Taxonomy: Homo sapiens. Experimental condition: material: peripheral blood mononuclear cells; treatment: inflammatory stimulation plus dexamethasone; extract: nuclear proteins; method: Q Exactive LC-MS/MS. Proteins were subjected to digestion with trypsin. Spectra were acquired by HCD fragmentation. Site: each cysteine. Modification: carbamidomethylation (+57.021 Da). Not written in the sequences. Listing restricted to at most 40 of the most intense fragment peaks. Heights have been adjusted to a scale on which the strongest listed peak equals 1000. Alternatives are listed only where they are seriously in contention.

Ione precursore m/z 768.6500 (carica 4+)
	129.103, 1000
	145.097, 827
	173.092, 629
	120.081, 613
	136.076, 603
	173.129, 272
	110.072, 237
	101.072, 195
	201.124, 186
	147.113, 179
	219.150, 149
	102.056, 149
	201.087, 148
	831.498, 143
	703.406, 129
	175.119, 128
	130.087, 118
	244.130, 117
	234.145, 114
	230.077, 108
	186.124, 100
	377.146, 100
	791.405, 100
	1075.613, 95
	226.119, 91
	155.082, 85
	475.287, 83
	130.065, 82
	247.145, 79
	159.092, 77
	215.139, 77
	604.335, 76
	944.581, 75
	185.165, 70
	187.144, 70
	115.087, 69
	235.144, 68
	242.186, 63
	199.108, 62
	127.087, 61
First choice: TAAENDFVTLKKDVDNAYMIKVELQSK as its M+1 isotope
How sure: fairly confident, 85%
PTMs: none | Monoisotopic mass: 3069.5693 Da | Backbone bonds with an ion: 10 of 26 | Neutral mass: 3070.571 Da (M+1 peak) | Order not fixed by the main ion series: T1-A2, E4-Y18, L24-Q25
Assignments: [(147.113, "y1"), (234.145, "y2"), (475.287, "y4"), (604.335, "y5"), (703.406, "y6"), (831.498, "y7"), (944.581, "y8"), (1075.613, "y9"), (173.092, "b2"), (244.130, "b3"), (129.103, "y1-H2O"), (130.087, "y1-NH3"), (155.082, "b2-H2O"), (226.119, "b3-H2O"), (145.097, "a2"), (173.129, "internal-VT-CO"), (187.144, "internal-TL-CO"), (201.087, "internal-AE"), (201.124, "internal-VT"), (215.139, "internal-TL"), (219.150, "internal-FV-CO"), (230.077, "internal-ND"), (242.186, "internal-LK"), (247.145, "internal-FV"), (377.146, "internal-NDF"), (101.072, "immonium Q"), (102.056, "immonium E"), (120.081, "immonium F"), (136.076, "immonium Y")]